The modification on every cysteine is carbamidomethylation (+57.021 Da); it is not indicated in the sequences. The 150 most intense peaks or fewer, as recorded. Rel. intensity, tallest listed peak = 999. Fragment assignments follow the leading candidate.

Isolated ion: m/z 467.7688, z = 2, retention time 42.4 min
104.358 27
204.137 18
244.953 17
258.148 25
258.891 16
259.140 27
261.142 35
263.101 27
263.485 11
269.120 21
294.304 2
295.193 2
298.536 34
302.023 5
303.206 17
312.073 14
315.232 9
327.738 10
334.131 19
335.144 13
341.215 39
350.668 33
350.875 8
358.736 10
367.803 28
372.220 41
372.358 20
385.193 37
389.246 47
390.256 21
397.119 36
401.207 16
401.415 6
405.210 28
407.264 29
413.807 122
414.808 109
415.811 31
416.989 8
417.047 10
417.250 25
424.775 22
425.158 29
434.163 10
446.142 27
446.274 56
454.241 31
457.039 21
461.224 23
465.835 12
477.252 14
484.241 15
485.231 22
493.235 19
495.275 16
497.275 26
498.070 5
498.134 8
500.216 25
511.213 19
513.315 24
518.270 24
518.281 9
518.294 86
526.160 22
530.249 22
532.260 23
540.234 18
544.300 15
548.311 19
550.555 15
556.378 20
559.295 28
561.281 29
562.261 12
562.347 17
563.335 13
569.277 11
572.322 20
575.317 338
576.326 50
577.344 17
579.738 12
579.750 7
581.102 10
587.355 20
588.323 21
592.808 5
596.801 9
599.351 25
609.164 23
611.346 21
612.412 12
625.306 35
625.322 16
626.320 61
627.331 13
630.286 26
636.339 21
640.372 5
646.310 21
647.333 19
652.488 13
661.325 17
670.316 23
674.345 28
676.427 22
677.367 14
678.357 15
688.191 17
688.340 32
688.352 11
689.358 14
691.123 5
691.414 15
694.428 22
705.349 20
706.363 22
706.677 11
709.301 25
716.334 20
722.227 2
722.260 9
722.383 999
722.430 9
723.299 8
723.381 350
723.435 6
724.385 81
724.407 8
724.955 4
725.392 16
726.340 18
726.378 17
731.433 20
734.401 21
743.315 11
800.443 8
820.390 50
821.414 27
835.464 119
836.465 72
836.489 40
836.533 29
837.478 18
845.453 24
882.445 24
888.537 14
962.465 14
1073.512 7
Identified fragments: no assignments
Interpretation: unknown
Precursor neutral mass: 933.523 Da

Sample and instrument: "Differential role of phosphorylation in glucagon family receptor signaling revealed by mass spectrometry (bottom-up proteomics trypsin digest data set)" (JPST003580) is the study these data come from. Sample origin: Homo sapiens. Recorded for this sample: strain: FreeStyle 293-F; material: cells; treatment: glucagon (1-29); dose: 1 µM; time: 10 min. Digest: trypsin.